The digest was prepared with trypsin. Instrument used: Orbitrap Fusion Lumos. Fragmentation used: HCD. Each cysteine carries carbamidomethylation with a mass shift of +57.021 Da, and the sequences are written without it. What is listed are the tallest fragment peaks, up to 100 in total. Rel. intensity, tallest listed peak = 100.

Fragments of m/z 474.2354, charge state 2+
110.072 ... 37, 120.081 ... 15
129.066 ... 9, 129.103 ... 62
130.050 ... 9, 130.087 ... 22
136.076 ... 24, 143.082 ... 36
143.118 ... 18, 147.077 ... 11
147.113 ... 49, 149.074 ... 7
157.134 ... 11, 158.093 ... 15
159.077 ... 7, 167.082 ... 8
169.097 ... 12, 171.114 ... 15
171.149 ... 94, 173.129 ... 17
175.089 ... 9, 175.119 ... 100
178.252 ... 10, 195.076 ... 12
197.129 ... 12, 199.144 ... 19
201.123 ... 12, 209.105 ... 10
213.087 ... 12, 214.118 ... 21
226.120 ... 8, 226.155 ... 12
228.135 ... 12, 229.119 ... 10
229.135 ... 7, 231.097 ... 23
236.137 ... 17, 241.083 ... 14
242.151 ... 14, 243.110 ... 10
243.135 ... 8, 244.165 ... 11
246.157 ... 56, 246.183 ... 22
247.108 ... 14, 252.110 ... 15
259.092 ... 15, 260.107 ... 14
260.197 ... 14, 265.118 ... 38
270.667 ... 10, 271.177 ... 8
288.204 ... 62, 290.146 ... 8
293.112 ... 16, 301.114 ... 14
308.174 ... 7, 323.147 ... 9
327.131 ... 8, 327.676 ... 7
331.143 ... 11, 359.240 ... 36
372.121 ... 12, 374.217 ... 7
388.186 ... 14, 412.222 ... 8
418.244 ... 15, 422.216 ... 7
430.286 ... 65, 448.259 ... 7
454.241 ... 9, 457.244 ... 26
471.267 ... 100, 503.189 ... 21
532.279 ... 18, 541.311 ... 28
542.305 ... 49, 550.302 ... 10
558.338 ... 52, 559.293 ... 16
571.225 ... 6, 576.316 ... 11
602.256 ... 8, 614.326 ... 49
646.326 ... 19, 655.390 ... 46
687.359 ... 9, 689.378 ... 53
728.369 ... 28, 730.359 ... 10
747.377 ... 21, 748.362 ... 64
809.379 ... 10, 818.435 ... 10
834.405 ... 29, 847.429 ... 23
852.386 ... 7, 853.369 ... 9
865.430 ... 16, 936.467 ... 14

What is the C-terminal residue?
Arginine [R].

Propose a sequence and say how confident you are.
EEMQAIAR
How sure: very strong

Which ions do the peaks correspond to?
y1+ = 175.119 | y2+ = 246.157 | y6+ = 689.378 | y5+ = 558.338 | y3+ = 359.240 | y5-NH3+ = 541.311 | a2+ = 231.097 | y1-NH3+ = 158.093 | b2+ = 259.092 | b2-H2O+ = 241.083 | b3-H2O+ = 372.121 | b5-H2O+ = 571.225
Probable second peptide in the scan: AAAAVVAHNPGGDLR (3+, m/z 473.59): b2+ = 143.082 | b3+ = 214.118 | y2+ = 288.204 | y6+ = 614.326 | y7+ = 728.369 | y8+ = 865.430 | y9+ = 936.467